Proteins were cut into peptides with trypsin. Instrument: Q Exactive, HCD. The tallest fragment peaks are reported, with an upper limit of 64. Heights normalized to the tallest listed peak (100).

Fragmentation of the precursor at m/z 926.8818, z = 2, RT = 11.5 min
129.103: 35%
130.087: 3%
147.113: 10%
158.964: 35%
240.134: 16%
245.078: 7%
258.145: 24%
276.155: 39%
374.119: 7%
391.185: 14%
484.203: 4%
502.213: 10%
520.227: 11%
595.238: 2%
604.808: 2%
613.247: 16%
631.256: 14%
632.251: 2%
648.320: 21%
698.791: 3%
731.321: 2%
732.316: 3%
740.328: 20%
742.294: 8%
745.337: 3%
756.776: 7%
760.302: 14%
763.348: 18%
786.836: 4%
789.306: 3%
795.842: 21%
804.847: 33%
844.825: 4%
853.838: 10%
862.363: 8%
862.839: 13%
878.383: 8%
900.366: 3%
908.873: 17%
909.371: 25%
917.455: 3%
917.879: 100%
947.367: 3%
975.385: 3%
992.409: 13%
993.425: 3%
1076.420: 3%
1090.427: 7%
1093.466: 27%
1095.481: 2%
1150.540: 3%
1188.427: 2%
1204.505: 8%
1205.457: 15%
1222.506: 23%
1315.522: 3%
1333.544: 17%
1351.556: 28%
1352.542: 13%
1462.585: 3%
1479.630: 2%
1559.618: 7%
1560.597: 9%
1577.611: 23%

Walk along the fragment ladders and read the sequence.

The precursor has m/z 926.8818 and charge 2+, which gives a neutral mass of 1851.749 Da.

The y ions, taken from the C-terminus, build up from water plus a proton (19.018):
y1 147.113: +128.095 = K
y2 276.155: +129.042 = E
y3 391.185: +115.030 = D
y4 520.227: +129.042 = E
y5 648.320: +128.093 = K
y6 763.348: +115.028 = D
y7 878.383: +115.035 = D
y8 992.409: +114.026 = N
y9 1093.466: +101.057 = T
y10 1222.506: +129.040 = E
y11 1351.556: +129.050 = E
MH+ - last y ion: 501.20 = a gap (residues unknown)

b ions read from the N-terminal end; the starting point is a proton (1.007):
b2 245.078: +244.071 = tentatively D + E, or M(+15.99) + P, order unknown
b3 374.119: +129.041 = E
b4 502.213: +128.094 = K
b5 631.256: +129.043 = E
b6 760.302: +129.046 = E
b8 975.385: +215.083 = tentatively N + T, or Q + S, order unknown
b9 1090.427: +115.042 = D
b10 1205.457: +115.030 = D
b11 1333.544: +128.087 = K
b12 1462.585: +129.041 = E
b13 1577.611: +115.026 = D
The gap from the last b ion to the whole peptide (MH+, less water) is 257.13, which corresponds to tentatively A + W, or E + K, or R + T, order unknown

From these steps alone: {244.071}EKEETNDDKEDEK.

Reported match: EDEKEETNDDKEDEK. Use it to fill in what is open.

244.071 = ED (calculated 244.070)
Calculated mass 1851.749 Da; observed 1851.749 Da.

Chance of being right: 99%
Fragment ions:
129.103,y1-H2O
130.087,y1-NH3
147.113,y1
245.078,b2
258.145,y2-H2O
276.155,y2
374.119,b3
391.185,y3
484.203,b4-H2O
502.213,b4
520.227,y4
613.247,b5-H2O
631.256,b5
648.320,y5
731.321,y12-H2O^2
740.328,y12^2
742.294,b6-H2O
745.337,y6-H2O
760.302,b6
763.348,y6
789.306,b13^2
795.842,y13-H2O^2
804.847,y13^2
844.825,b14-H2O^2
853.838,b14^2
862.363,y14^2
878.383,y7
917.879,prec-H2O^2
975.385,b8
992.409,y8
1090.427,b9
1093.466,y9
1188.427,b10-NH3
1204.505,y10-H2O
1205.457,b10
1222.506,y10
1315.522,b11-H2O
1333.544,b11
1351.556,y11
1462.585,b12
1479.630,y12
1559.618,b13-H2O
1560.597,b13-NH3
1577.611,b13